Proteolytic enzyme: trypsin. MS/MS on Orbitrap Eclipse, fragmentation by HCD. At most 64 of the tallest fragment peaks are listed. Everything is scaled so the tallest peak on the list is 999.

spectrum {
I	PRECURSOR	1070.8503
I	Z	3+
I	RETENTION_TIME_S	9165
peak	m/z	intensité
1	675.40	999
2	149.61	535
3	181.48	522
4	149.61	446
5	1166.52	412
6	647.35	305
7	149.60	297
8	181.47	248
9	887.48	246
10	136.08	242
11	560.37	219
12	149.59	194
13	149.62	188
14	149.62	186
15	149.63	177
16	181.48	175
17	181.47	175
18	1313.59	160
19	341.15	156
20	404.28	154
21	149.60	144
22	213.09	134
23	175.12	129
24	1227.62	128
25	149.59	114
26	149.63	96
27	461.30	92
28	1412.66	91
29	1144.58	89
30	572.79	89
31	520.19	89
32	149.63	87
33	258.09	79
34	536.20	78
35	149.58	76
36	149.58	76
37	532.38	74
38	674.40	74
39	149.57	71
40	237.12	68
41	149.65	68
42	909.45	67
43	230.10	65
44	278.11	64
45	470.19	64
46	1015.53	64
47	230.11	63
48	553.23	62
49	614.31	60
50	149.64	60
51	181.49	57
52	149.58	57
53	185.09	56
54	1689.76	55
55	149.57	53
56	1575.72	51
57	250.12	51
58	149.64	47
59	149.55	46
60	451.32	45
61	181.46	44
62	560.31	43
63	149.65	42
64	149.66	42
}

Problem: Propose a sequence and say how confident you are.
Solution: (tmtpro)-VGVDPDQETYINYVFPC(cam)FDSAQSVR [high, 99%]

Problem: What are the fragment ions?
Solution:
175.12 y1
560.31 y5
647.35 y6
909.45 y8
1166.52 y10
1313.59 y11
1412.66 y12
1575.72 y13
1689.76 y14
404.28 b1
461.30 b2
560.37 b3
675.40 b4
887.48 b6
1015.53 b7
1144.58 b8
1227.62 b9-H2O
532.38 a3
341.15 internal-PDQ
470.19 internal-PDQE
520.19 internal-PC(cam)FD
136.08 immonium Y